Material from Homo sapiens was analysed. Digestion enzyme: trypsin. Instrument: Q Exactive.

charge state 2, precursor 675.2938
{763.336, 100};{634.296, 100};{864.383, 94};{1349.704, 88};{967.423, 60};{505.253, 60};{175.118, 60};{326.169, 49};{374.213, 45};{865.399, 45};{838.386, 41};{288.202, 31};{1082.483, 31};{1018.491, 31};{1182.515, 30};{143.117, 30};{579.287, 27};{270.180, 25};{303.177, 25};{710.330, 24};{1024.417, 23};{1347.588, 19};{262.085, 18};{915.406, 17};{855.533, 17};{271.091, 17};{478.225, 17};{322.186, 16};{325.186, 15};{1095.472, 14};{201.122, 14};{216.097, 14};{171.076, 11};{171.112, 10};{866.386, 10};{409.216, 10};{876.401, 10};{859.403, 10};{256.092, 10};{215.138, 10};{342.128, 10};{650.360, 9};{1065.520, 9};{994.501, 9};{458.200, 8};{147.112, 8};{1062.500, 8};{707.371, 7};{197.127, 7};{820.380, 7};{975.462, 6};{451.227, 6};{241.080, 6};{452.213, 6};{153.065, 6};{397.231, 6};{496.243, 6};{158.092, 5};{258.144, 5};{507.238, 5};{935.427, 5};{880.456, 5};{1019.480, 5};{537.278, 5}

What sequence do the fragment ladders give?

At charge 2+, a precursor m/z of 675.2938 gives a neutral mass of 1348.573 Da.

y ions, from the C-terminus, starting at water plus a proton (19.018):
y1 175.118: +156.100 = R
y2 303.177: +128.059 = Q
y3 374.213: +71.036 = A
y4 505.253: +131.040 = M
y5 634.296: +129.043 = E
y6 763.336: +129.040 = E
y7 864.383: +101.047 = T
y8 1024.417: +160.034 = C(+57.02)
Gap between the last y ion and the whole peptide (MH+): 325.16 = residues not identified by this step

Combined: <gap 325.16>C[+57.0215]TEEMAQR. These steps give only the mass of each gap.

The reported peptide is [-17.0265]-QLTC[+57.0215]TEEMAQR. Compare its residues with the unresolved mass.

325.16: [-17.0265]-QLT, 325.164 by calculation
Its calculated mass is 1348.575 Da, and the precursor gives 1348.573.

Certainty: very strong, 99%
Marked peaks:
* 175.118 = y1
* 303.177 = y2
* 374.213 = y3
* 505.253 = y4
* 634.296 = y5
* 763.336 = y6
* 864.383 = y7
* 1024.417 = y8
* 326.169 = b3
* 158.092 = y1-NH3
* 197.127 = a2